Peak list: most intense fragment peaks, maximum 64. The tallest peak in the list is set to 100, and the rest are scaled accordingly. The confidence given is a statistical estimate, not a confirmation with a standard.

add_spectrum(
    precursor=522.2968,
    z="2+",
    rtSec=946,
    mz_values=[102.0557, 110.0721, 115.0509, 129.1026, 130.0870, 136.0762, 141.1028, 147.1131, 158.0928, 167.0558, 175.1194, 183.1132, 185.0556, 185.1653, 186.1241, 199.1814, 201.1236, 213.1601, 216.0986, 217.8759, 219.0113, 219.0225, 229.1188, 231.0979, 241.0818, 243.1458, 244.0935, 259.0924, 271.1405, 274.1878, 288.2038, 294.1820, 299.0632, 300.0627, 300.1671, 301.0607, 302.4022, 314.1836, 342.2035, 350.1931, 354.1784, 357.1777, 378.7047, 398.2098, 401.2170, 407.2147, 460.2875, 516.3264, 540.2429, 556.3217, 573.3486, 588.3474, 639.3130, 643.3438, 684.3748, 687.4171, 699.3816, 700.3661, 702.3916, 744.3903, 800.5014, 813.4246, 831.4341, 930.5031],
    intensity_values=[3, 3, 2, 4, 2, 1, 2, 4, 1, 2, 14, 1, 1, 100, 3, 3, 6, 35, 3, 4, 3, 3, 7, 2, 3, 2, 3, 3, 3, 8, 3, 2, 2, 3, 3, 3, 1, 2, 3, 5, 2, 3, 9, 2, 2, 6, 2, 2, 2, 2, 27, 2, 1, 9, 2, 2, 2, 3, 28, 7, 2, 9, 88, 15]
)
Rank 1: IVEEGK[GG]VR
Estimated probability: 0.99
Mods: a diglycine remnant of ubiquitin on K6; Formula: C44H78N14O15; Monoisotopic mass: 1042.5771 Da; Mass error: +1.9 ppm; Matched intensity: 76%; Bonds covered: 7 of 7; Stretches of unproven order: none
Peaks accounted for: immonium E 102.0557, y1-17 158.0928, y1 175.1194, a2 185.1653, internal VE-28 201.1236, b2 213.1601, internal VE 229.1188, internal EE-28 231.0979, internal EE-18 241.0818, internal EE 259.0924, y2 274.1878, internal GK[GG] 300.1671, b3 342.2035, y6-18(2+) 407.2147, y3 516.3264, y4-17 556.3217, y4 573.3486, y5-18 684.3748, y5 702.3916, y6-18 813.4246, y6 831.4341, y7 930.5031

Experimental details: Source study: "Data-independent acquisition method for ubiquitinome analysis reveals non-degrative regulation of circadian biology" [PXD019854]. The sample under study is from Homo sapiens. Sample conditions: strain: U2OS; material: cells; treatment: MG132 (proteasome inhibitor); dose: 10 µM; time: 4 h; medium: DMEM with 10% fetal bovine serum; extract: diGly (K-ε-GG) antibody enrichment; fraction: pool P1. Protease used: trypsin. MS2 spectra: HCD, acquired on Q Exactive.